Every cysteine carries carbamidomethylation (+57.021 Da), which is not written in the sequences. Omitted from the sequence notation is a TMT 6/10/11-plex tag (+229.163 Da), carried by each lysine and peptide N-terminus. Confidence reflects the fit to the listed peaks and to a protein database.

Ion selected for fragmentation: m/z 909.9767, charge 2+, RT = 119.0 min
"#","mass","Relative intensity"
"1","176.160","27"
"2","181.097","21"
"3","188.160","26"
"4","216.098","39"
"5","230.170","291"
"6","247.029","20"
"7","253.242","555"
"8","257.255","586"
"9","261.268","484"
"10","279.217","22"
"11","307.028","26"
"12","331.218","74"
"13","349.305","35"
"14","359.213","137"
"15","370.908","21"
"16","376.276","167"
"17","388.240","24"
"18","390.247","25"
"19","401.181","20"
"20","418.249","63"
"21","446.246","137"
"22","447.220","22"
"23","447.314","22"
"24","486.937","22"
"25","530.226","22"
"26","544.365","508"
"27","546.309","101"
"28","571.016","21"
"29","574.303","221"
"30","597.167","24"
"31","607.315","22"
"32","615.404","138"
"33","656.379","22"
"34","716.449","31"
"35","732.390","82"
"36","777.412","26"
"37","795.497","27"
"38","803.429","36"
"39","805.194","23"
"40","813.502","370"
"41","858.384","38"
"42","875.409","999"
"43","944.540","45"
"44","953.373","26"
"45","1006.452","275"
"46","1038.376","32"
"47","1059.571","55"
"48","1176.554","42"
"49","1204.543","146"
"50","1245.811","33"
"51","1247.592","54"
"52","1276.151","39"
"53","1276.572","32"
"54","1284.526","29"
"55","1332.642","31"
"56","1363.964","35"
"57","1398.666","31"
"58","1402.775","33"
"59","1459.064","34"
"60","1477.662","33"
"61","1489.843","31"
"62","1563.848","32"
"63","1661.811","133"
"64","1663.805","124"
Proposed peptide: ESQWDMPTAPAK (very strong, 99%)
Mods: only the fixed ones
Mass error: +0.0 ppm
Bonds covered: 11 of 11
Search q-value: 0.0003
Identified fragments:
  216.098 internal SQ
  230.170 whole tag
  331.218 a1
  359.213 b1
  376.276 y1
  418.249 a2
  446.246 b2
  447.314 y2
  544.365 y3
  546.309 a3
  574.303 b3
  615.404 y4
  716.449 y5
  795.497 y6-H2O
  813.502 y6
  858.384 b5-NH3
  875.409 b5
  944.540 y7
  1006.452 b6
  1059.571 y8
  1176.554 a8
  1204.543 b8

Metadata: Sample: Mytilus galloprovincialis. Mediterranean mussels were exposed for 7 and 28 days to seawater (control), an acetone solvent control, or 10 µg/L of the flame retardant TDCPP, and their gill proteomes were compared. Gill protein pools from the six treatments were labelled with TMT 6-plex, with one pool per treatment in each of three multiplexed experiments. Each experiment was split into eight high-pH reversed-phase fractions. Recorded for this sample: run type: fraction series; material: gills; mixed conditions: control, solvent control (acetone) and TDCPP 10 µg/L at 7 and 28 days; extract: high pH reversed-phase peptide fraction; fraction: fraction 4. Proteolytic enzyme: trypsin. MS used: LTQ Orbitrap Elite.